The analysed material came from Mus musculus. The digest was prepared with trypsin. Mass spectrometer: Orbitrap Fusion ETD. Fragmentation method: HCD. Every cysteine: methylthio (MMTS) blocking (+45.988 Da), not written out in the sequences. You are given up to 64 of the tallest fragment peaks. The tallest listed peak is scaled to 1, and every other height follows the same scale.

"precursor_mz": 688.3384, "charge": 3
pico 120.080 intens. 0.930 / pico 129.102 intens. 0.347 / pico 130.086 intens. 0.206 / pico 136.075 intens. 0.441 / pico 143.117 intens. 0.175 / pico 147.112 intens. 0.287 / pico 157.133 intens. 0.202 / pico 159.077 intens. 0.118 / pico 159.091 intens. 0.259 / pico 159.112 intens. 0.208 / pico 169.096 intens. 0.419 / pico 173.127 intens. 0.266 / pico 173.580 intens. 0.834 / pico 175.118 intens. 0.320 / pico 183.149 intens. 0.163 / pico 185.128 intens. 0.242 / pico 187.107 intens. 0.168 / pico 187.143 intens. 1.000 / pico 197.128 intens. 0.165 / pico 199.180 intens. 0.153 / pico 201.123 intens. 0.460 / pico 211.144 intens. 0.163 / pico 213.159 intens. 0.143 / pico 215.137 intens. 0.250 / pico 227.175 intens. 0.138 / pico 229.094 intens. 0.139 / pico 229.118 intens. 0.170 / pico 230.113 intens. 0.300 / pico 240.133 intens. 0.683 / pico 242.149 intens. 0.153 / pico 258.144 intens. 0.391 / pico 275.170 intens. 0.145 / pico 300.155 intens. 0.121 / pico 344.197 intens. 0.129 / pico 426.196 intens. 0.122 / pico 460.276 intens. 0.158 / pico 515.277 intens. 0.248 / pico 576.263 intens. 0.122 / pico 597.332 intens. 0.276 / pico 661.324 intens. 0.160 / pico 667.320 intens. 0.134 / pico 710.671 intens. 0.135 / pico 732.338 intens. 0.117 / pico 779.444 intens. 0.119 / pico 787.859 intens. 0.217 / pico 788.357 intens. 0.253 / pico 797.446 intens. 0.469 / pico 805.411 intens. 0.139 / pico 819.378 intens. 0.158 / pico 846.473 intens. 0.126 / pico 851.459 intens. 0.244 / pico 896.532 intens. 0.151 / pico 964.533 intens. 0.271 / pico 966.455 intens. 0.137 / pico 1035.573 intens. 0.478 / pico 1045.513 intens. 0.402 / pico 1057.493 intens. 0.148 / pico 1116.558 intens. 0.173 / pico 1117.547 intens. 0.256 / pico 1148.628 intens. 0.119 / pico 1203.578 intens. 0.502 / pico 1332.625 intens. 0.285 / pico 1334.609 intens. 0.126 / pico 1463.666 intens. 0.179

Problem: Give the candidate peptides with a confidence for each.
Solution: VSALTQMESACVSIHEALK - secure

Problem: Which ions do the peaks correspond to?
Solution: 129.102: y1-H2O, 130.086: y1-NH3, 147.112: y1, 159.112: a2, 169.096: b2-H2O, 187.107: b2, 240.133: b3-H2O, 258.144: b3, 460.276: y4, 597.332: y5, 732.338: y13^2, 779.444: y7-H2O, 787.859: y14-NH3^2, 788.357: y14-NH3^2 isotope, 797.446: y7, 896.532: y8, 1045.513: y9, 1116.558: y10, 1203.578: y11, 1332.625: y12, 1463.666: y13